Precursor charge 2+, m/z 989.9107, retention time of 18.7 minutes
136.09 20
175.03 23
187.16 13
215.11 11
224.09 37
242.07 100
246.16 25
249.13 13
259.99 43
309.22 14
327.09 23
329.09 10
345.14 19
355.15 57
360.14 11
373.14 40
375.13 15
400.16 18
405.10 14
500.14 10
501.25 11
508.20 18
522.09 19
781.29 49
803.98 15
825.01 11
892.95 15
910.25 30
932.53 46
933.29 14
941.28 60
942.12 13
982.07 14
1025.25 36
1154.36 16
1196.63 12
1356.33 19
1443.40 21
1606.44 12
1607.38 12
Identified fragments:
  175.03 y1
  246.16 y2
  375.13 y3
  522.09 y4
  781.29 y7
  910.25 y8
  1025.25 y9
  1154.36 y10
  1356.33 y12
  1443.40 y13
  1606.44 y14
  803.98 y14^2
  259.99 b3
  373.14 b4
  242.07 b3-H2O
  355.15 b4-H2O
  345.14 a4
  508.20 a5
  136.09 imm(Y)
  1607.38 y14 13C
Suggested sequence: ASTIYSSDEDEGSDFEAR, probability 0.99
Modified residues: none | Theoretical neutral mass: 1977.8076 Da | Error: -0.4 ppm | Matched intensity: 62% | Bond coverage: 12 of 17 | Source protein: Another transcription unit protein (Atu, Q94546) | Precursor neutral mass: 1977.807 Da | Order not fixed by the main ion series: A1-T3, S7-D8, G12-D14

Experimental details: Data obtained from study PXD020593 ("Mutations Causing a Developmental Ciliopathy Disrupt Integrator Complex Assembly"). Species listed for the study: Drosophila melanogaster and Homo sapiens. Cleavage enzyme: trypsin. The experiment used Orbitrap Fusion as its mass spectrometer. Low-resolution MS/MS; allow 0.5 m/z on fragment masses.